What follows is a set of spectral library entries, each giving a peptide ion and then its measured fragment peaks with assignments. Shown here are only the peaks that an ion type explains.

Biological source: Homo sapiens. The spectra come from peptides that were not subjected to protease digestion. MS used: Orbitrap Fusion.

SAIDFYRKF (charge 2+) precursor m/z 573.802
(875.441 100) (y6)
(760.415 55) (y5)
(131.081 15) (a2)
(613.347 14) (y4)
(120.081 10) (imm(F))
(988.527 10) (y7)
(159.076 9) (b2)
(229.119 6) (ID internal)
(166.085 6) (y1)
Posterior probability: 0.99

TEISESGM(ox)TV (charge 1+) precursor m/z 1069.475
(231.098 100) (b2)
(492.214 37) (y5-H2O)
(201.124 30) (y2-H2O)
(348.159 30) (y3-H2O)
(203.103 28) (a2)
(393.145 26) (SGM(ox)T internal)
(405.182 26) (y4-H2O)
(344.182 24) (b3)
(292.096 24) (SGM(ox) internal)
(366.170 19) (y3)
(686.302 18) (b7-H2O)
(304.115 16) (SES internal)
(431.215 14) (b4)
(542.247 10) (b5-H2O)
(286.103 8) (SES-H2O internal)
(219.135 8) (y2)
(708.283 8) (y7-H2O)
(306.112 7) (GM(ox)T internal)
(704.310 7) (b7)
Posterior probability: 0.99

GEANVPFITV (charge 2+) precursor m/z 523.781
(219.134 100) (y2)
(358.213 57) (PFI internal)
(187.072 52) (b2)
(471.221 42) (b5)
(118.086 35) (y1)
(159.077 31) (a2)
(120.081 31) (imm(F))
(454.194 29) (b5-NH3)
(459.261 27) (PFIT internal)
(576.340 23) (y5)
(372.152 20) (b4)
(715.341 20) (b7)
(258.109 19) (b3)
(558.330 19) (y5-H2O)
(201.124 17) (y2-H2O)
(443.225 12) (a5)
(355.125 11) (b4-NH3)
(687.346 11) (a7)
(314.208 10) (y3-H2O)
(285.157 10) (ANV internal)
(828.427 9) (b8)
(344.197 8) (VPF internal)
(102.055 7) (imm(E))
(362.207 7) (FIT internal)
Posterior probability: 0.99